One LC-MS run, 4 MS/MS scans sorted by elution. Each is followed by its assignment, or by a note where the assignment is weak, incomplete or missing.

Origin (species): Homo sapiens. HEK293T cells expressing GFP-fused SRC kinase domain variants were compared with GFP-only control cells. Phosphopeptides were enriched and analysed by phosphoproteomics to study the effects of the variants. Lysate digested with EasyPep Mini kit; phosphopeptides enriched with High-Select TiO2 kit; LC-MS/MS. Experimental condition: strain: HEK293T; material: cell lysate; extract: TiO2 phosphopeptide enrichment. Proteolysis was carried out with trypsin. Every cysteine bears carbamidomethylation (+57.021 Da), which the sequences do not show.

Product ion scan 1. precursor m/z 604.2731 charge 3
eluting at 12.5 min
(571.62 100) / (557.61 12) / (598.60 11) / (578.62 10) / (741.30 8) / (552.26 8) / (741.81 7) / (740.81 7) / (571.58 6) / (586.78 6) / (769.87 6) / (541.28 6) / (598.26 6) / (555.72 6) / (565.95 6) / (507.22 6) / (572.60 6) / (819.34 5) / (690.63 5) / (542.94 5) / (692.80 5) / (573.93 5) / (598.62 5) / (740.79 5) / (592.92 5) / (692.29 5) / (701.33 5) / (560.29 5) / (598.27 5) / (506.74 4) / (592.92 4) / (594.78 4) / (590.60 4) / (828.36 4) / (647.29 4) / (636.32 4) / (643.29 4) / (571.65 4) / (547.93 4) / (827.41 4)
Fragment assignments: no ion series assigned
Likeliest peptide: none found

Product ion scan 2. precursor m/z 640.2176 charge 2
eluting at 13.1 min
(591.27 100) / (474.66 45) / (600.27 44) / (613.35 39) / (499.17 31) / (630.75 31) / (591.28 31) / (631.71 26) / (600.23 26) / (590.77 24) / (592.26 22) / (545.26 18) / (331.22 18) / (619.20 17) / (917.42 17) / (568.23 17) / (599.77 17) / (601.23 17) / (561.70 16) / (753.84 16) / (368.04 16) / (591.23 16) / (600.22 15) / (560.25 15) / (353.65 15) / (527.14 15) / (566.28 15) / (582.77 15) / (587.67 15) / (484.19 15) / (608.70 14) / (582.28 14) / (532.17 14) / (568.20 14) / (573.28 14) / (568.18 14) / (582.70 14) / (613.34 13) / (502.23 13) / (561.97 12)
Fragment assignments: no ion series assigned
Likeliest peptide: unassigned

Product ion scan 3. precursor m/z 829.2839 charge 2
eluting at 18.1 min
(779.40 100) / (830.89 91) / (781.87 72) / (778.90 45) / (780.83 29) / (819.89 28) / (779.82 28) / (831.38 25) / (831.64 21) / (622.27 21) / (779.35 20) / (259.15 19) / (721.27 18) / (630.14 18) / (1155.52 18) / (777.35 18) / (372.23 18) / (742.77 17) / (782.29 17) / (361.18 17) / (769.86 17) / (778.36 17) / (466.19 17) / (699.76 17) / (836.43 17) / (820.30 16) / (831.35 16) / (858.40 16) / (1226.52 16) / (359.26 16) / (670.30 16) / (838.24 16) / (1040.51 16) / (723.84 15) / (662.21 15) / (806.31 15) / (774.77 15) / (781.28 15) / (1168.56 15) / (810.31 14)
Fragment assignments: no ion series assigned
Likeliest peptide: unknown

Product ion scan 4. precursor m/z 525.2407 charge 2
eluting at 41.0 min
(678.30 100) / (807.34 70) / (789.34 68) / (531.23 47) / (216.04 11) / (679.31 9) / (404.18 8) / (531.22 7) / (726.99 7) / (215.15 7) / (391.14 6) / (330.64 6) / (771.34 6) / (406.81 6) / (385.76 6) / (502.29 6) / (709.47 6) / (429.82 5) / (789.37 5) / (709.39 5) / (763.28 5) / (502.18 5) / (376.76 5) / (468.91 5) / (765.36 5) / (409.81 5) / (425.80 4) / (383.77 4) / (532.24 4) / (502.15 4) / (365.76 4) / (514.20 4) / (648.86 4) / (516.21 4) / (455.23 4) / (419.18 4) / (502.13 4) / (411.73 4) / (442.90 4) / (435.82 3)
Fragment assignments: y4 = 678.30, y5 = 807.34, y5-H2O = 789.34, y3 = 531.23, y5^2 = 404.18, y3-NH3 = 514.20
Likeliest peptide: ELEFY(ph)LR (confidence 45%)